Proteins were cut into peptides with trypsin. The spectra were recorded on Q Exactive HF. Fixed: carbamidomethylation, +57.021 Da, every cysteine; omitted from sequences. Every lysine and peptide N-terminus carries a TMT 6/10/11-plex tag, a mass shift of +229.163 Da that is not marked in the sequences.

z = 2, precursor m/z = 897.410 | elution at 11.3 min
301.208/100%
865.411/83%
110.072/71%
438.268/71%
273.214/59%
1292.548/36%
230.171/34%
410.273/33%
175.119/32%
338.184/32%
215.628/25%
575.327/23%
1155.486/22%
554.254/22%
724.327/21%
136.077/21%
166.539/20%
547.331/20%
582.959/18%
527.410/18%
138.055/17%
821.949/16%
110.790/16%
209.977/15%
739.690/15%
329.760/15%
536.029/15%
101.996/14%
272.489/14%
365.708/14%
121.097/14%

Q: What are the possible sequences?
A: AHHSSQEM[Oxidation]SSEYR
P(correct): 99%

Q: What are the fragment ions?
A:
301.208  b1
865.411  precursor-CH4SO(2+)
110.072  imm(H)
438.268  b2
273.214  a1
1292.548  y11-CH4SO
230.171  whole tag
410.273  a2
175.119  y1
338.184  y2
575.327  b3
554.254  y4
724.327  y6-CH4SO
136.077  imm(Y)
547.331  a3